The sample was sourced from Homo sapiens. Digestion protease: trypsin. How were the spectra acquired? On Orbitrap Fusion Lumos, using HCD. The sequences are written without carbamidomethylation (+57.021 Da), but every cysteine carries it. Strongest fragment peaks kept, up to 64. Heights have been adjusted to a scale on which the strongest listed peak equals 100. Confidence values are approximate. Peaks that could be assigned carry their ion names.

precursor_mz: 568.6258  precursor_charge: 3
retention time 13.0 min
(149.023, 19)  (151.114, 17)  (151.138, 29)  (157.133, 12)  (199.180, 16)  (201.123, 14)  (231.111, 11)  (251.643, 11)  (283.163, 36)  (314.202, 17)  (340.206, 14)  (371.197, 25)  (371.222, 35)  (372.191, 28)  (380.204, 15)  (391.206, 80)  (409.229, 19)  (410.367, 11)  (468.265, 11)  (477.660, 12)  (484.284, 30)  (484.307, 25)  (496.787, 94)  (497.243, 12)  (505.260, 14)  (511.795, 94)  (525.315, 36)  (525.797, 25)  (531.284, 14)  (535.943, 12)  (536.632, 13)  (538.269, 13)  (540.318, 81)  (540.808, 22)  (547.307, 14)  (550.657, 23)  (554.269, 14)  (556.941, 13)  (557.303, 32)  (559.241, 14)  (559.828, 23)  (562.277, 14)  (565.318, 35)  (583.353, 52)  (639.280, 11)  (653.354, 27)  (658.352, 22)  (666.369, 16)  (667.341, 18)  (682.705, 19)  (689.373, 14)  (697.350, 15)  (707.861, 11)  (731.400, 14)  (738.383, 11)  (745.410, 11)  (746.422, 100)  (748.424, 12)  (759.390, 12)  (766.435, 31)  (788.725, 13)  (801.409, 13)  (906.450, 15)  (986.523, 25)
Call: no confident match